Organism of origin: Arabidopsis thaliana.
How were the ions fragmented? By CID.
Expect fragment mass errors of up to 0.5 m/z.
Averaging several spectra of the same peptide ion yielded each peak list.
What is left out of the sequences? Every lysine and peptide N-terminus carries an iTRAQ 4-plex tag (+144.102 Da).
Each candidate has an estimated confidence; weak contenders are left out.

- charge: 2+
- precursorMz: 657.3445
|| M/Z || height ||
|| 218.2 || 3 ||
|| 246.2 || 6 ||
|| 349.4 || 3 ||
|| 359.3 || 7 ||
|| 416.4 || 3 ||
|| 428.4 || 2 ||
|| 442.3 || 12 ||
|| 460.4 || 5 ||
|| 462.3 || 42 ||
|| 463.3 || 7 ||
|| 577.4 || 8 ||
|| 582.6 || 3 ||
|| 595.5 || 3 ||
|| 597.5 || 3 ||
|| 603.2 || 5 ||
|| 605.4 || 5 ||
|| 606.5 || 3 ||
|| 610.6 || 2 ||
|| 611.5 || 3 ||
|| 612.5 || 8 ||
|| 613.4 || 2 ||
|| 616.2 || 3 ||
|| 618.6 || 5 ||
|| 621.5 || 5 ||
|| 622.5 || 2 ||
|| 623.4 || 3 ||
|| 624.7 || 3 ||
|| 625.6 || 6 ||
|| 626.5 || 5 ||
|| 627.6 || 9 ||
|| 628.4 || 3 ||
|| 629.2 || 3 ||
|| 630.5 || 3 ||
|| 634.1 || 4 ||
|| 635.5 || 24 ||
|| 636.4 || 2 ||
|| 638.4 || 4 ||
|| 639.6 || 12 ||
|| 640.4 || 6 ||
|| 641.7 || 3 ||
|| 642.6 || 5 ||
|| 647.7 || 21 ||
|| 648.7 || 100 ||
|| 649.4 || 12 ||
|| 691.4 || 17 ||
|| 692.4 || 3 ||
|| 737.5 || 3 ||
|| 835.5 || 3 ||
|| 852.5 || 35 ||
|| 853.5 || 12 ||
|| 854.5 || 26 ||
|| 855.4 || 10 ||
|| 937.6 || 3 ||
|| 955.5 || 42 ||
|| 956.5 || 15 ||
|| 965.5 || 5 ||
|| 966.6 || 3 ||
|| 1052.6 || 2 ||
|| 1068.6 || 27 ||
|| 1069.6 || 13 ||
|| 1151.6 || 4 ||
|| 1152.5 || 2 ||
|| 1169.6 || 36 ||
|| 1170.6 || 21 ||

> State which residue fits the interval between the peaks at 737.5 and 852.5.
The two peaks differ by 115.0; this matches aspartate (D), residue mass 115.0.

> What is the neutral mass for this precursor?
Subtract 1.00728 from the m/z and multiply the result by 2: 1312.674 Da.

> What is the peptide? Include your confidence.
TITYNDLSSR (confidence 99%)

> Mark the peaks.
{"a1": 218.2, "b1": 246.2, "y3": 349.4, "b2": 359.3, "b3-H2O": 442.3, "b3": 460.4, "y4": 462.3, "y4+i": 463.3, "y5": 577.4, "b4-H2O": 605.4, "b4-H2O+i": 606.5, "b4": 623.4, "prec-H2O^2": 648.7, "y6": 691.4, "y6+i": 692.4, "b5": 737.5, "b6-NH3": 835.5, "b6": 852.5, "b6+i": 853.5, "y7": 854.5, "y7+i": 855.4, "y8": 955.5, "y8+i": 956.5, "b7": 965.5, "b7+i": 966.6, "b8": 1052.6, "y9": 1068.6, "y9+i": 1069.6}

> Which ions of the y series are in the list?
y3, y4, y5, y6, y7, y8 and y9.